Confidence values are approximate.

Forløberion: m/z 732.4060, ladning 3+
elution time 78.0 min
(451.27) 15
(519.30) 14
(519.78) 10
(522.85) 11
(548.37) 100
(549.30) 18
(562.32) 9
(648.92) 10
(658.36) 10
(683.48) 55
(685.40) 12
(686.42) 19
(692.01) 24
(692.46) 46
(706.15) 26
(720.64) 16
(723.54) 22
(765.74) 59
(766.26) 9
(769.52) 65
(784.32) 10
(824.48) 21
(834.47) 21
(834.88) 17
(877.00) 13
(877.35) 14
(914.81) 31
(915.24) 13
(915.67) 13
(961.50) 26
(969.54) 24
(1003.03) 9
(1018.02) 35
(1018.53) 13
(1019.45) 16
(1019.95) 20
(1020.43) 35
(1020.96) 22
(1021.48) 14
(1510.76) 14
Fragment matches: [(451.27, "y1"), (522.85, "b7-H2O++"), (548.37, "y2"), (549.30, "y2 isotope"), (562.32, "b3"), (658.36, "y9-H2O++"), (685.40, "y3"), (824.48, "b12++"), (834.47, "a5"), (961.50, "b6"), (1020.43, "y6"), (1510.76, "b11")]
Possible peptides:
* [TMTpro]-SGLWNVTLGYDHPK[TMTpro] | 90%
Error: -3.2 ppm; Intensity explained: 31%; Bonds covered: 6 of 13; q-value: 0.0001; From protein: Acetylornithine aminotransferase (KY5_0302, A0A291Q0Q5); Location: 49-62; Neutral mass: 2194.196 Da

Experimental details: Biological source: Streptomyces formicae. The enzyme used for digestion was trypsin. Mass spectrometer: Orbitrap Eclipse. Fragmentation method: CID. Fragments were measured at unit resolution, so match them within 0.5 m/z.